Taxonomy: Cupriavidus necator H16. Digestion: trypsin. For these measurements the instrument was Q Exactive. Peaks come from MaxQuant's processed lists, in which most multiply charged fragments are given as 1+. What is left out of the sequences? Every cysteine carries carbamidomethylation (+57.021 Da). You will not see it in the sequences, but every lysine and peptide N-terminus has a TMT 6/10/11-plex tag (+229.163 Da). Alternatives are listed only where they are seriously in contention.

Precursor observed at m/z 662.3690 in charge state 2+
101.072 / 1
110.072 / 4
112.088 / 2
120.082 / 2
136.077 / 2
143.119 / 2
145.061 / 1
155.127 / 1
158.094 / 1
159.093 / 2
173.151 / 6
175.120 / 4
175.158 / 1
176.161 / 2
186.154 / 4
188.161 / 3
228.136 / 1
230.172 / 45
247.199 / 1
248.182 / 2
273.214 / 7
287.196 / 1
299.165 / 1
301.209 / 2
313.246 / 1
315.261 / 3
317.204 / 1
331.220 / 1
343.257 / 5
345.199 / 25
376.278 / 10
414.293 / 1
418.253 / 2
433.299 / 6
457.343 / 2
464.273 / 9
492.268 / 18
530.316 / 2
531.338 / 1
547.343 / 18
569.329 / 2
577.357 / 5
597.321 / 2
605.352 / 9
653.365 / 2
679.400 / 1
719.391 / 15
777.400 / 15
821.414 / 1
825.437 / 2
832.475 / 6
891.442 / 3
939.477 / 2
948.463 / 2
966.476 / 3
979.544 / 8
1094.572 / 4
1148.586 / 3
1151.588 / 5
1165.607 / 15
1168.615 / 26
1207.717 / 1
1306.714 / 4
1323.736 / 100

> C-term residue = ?
The residue is lysine (K).

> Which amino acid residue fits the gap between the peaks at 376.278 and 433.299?
Difference 57.021, in line with glycine (G) (residue mass 57.021).

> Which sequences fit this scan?
1) DFIGDNGK: 99%

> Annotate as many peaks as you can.
imm(F)	120.082
intact tag	230.172
a1+	317.204
b1+	345.199
y1+	376.278
y2+	433.299
a2+	464.273
b2+	492.268
y3-NH3+	530.316
y3+	547.343
a3+	577.357
b3+	605.352
precursor-H2O++	653.365
y5+	719.391
b5+	777.400
y6+	832.475
b6+	891.442
b7+	948.463
y7+	979.544
precursor+	1323.736

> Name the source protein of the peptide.
Small ribosomal subunit protein bS18 (rpsR, Q0K9E7), residues 47 to 54.

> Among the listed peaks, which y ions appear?
y1, y2, y3, y5, y6 and y7.

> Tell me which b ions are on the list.
b1, b2, b3, b5, b6 and b7.